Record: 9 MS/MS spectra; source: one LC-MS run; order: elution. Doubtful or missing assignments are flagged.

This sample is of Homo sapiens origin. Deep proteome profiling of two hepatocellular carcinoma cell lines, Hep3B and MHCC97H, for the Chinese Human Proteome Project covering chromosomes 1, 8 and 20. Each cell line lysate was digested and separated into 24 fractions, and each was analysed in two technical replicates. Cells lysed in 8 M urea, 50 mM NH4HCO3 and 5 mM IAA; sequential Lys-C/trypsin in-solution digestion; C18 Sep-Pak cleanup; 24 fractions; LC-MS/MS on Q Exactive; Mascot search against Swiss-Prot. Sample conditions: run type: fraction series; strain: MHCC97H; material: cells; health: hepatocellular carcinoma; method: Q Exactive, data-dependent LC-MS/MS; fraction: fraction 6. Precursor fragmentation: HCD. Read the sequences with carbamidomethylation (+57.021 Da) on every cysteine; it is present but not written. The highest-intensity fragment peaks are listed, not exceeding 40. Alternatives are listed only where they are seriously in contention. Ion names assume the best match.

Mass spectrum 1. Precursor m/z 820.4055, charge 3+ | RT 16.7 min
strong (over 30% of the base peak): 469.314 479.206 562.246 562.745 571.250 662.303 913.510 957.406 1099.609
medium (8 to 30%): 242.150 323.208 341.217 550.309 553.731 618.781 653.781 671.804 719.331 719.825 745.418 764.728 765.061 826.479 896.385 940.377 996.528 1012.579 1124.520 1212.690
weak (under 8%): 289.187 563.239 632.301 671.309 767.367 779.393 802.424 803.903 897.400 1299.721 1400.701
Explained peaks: 469.314 is y4 | 826.479 is y7 | 913.510 is y8 | 1012.579 is y9 | 1099.609 is y10 | 550.309 is y10++ | 1212.690 is y11 | 1299.721 is y12 | 323.208 is PPK internal
Sequence: [Acetyl]-M[Oxidation]ETTHSFGNPSISVSTQQPPKK 0.90
Chemical formula: C105H167N29O37S
Theoretical neutral mass: 2458.1798 Da
Bond coverage: 7 of 21
Species: Homo sapiens
Measured neutral mass: 2458.195 Da

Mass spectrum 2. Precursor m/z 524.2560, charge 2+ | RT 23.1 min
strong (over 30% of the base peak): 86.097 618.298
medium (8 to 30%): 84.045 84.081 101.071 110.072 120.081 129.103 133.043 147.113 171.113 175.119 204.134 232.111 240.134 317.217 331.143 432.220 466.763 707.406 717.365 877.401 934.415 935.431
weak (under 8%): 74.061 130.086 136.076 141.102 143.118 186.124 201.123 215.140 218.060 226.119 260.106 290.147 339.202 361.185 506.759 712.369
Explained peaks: 175.119 is y1 | 290.147 is y2 | 361.185 is y3 | 432.220 is y4 | 618.298 is y5 | 717.365 is y6 | 877.401 is y7 | 934.415 is y8 | 171.113 is b2 | 331.143 is b3 | 143.118 is a2 | 218.060 is GC internal | 232.111 is CV-CO internal | 260.106 is CV internal | 86.097 is imm. L/I | 133.043 is imm. C(cam)
Sequence: IGCVWAADR 0.99
Chemical formula: C45H70N14O13S
Theoretical neutral mass: 1046.4967 Da
Bond coverage: 8 of 8
Species: Homo sapiens
Measured neutral mass: 1046.497 Da

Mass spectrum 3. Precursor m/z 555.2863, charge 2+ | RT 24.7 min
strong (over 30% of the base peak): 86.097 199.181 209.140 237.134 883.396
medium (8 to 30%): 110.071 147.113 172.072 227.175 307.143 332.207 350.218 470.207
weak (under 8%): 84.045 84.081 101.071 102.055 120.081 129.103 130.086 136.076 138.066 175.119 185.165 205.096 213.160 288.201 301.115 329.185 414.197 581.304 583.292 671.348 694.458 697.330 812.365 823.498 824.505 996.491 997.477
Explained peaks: 147.113 is y1 | 307.143 is y2 | 470.207 is y3 | 583.292 is y4 | 697.330 is y5 | 812.365 is y6 | 883.396 is y7 | 996.491 is y8 | 227.175 is b2 | 129.103 is y1-H2O | 130.086 is y1-NH3 | 199.181 is a2 | 301.115 is ADN internal | 414.197 is LADN internal | 84.081 is imm. K-NH3 | 86.097 is imm. L/I | 136.076 is imm. Y
Sequence: LLADNLYCK 0.99
Chemical formula: C49H80N12O15S
Theoretical neutral mass: 1108.5587 Da
Bond coverage: 8 of 8
Species: Homo sapiens
Measured neutral mass: 1108.558 Da

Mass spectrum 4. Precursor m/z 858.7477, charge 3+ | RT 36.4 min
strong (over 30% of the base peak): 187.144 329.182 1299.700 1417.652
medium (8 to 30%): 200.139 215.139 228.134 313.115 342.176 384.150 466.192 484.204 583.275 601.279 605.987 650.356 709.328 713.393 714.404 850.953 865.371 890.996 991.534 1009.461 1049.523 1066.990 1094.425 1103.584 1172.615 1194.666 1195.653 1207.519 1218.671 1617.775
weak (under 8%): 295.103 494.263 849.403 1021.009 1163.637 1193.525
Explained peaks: 865.371 is y6 | 1094.425 is y8 | 1207.519 is y9 | 1417.652 is y11 | 709.328 is y11++ | 1617.775 is y13 | 1009.461 is y17++ | 215.139 is b2 | 329.182 is b3 | 187.144 is a2 | 342.176 is NIN internal | 601.279 is PSDTTV internal
Sequence: TININPSDTTVPLLNDCTEYHR picked at isotope +1 0.80 / TININ[Deamidated]PSDTTVPLLNDCTEYHR 0.10
Species: Homo sapiens
Measured neutral mass: 2573.221 Da (M+1 peak)

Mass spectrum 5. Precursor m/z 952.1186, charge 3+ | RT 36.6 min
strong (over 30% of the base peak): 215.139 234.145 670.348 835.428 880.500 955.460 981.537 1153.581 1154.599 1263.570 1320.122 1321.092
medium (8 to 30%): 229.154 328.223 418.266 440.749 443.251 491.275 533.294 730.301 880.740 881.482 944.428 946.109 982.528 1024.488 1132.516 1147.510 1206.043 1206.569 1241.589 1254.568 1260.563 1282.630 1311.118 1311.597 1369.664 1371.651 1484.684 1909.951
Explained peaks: 234.145 is y2 | 418.266 is y4 | 533.294 is y5 | 670.348 is y6 | 880.500 is y8 | 440.749 is y8++ | 981.537 is y9 | 491.275 is y9++ | 1153.581 is y11 | 1282.630 is y12 | 955.460 is y18++ | 1132.516 is y21++ | 1206.043 is y22++ | 1263.570 is y23++ | 215.139 is b2 | 328.223 is b3 | 443.251 is b4 | 944.428 is b8 | 1241.589 is b11 | 1369.664 is b12 | 1484.684 is b13 | 1254.568 is y23-H2O++ | 1311.597 is y24-NH3++ | 946.109 is precursor-NH3+++
Sequence: TLLDFGCHPSLQDSEGDTPLHDAISK picked at isotope +1 0.90
Chemical formula: C122H189N33O44S
Theoretical neutral mass: 2852.3287 Da
Bond coverage: 16 of 25
Species: Homo sapiens
Measured neutral mass: 2853.334 Da (M+1 peak)

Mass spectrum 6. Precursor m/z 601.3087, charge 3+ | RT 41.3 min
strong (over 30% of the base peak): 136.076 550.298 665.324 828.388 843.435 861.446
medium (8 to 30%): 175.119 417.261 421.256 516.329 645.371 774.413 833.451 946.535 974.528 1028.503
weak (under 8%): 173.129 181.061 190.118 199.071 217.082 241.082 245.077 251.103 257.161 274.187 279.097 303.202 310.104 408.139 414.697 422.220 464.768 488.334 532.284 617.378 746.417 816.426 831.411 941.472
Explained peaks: 175.119 is y1 | 274.187 is y2 | 421.256 is y3 | 550.298 is y4 | 665.324 is y5 | 828.388 is y6 | 414.697 is y6++ | 941.472 is y7 | 1028.503 is y8 | 417.261 is b3 | 516.329 is b4 | 645.371 is b5 | 774.413 is b6 | 861.446 is b7 | 974.528 is b8 | 257.161 is y2-NH3 | 532.284 is y4-H2O | 843.435 is b7-H2O | 422.220 is b7-H2O++ | 488.334 is a4 | 617.378 is a5 | 746.417 is a6 | 833.451 is a7 | 946.535 is a8 | 199.071 is ES-H2O internal | 217.082 is ES internal | 245.077 is DE internal | 251.103 is YD-CO internal | 279.097 is YD internal | 408.139 is YDE internal | 136.076 is imm. Y
Sequence: RIFVEESIYDEFVR 0.99
Chemical formula: C83H124N20O25
Theoretical neutral mass: 1800.9046 Da
Bond coverage: 11 of 13
Species: Homo sapiens
Measured neutral mass: 1800.904 Da

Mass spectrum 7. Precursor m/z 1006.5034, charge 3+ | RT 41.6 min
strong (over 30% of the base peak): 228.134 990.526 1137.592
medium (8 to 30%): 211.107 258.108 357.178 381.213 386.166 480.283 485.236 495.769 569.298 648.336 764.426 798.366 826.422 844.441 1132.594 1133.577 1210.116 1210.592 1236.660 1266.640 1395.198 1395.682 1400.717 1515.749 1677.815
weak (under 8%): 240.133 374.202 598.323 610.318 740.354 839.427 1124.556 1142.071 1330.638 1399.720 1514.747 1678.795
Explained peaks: 381.213 is y3 | 480.283 is y4 | 764.426 is y7 | 990.526 is y9 | 495.769 is y9++ | 1137.592 is y10 | 569.298 is y10++ | 1236.660 is y11 | 1399.720 is y12 | 1514.747 is y13 | 1677.815 is y14 | 839.427 is y14++ | 1124.556 is y19++ | 1210.116 is y21++ | 1266.640 is y22++ | 1395.198 is y24++ | 228.134 is b2 | 357.178 is b3 | 485.236 is b4 | 598.323 is b5 | 374.202 is y7-NH3++ | 610.318 is y11-NH3++ | 211.107 is b2-NH3 | 258.108 is QE internal | 386.166 is QEQ internal | 1400.717 is y12 iso1 | 1515.749 is y13 iso1
Sequence: VQEQLGNDVVEKYDYVFPENGLVAYK picked at isotope +1 0.85 / another sequence or form 0.15
Chemical formula: C138H206N32O44
Theoretical neutral mass: 3015.4866 Da
Bond coverage: 14 of 25
Species: Homo sapiens
Measured neutral mass: 3016.488 Da (M+1 peak)

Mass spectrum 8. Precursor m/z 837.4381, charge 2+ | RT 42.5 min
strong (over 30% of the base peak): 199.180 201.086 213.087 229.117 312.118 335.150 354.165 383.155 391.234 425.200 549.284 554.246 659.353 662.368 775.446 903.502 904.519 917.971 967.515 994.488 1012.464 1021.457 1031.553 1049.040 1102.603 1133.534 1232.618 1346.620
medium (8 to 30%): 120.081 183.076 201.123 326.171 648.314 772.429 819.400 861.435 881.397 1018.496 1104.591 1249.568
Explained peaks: 335.150 is y2 | 549.284 is y4 | 662.368 is y5 | 775.446 is y6 | 903.502 is y7 | 1031.553 is y8 | 1102.603 is y9 | 354.165 is b3-NH3 | 425.200 is b4-NH3 | 554.246 is b5-NH3 | 881.397 is b8-NH3 | 994.488 is b9-NH3
Sequence: QEIAEAQQLITICR picked at isotope +1 0.90
Chemical formula: C70H121N21O24S
Theoretical neutral mass: 1671.8614 Da
Bond coverage: 7 of 13
Species: Homo sapiens
Measured neutral mass: 1672.862 Da (M+1 peak)

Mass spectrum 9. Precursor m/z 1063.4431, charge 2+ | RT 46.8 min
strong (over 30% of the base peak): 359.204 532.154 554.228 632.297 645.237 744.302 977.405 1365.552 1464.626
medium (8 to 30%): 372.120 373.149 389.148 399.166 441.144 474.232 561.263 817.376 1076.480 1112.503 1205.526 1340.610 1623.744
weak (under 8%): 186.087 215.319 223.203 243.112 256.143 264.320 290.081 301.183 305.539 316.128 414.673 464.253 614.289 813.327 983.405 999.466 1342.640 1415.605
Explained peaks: 359.204 is y3 | 474.232 is y4 | 561.263 is y5 | 632.297 is y6 | 817.376 is y8 | 977.405 is y9 | 1076.480 is y10 | 1205.526 is y11 | 1365.552 is y12 | 1464.626 is y13 | 389.148 is b3 | 614.289 is y6-H2O | 186.087 is GQ internal | 290.081 is EC internal
Sequence: CVECIVCEVCGQASDPSR 0.99
Chemical formula: C82H136N26O32S4
Theoretical neutral mass: 2124.8697 Da
Bond coverage: 11 of 17
Species: Homo sapiens
Measured neutral mass: 2124.872 Da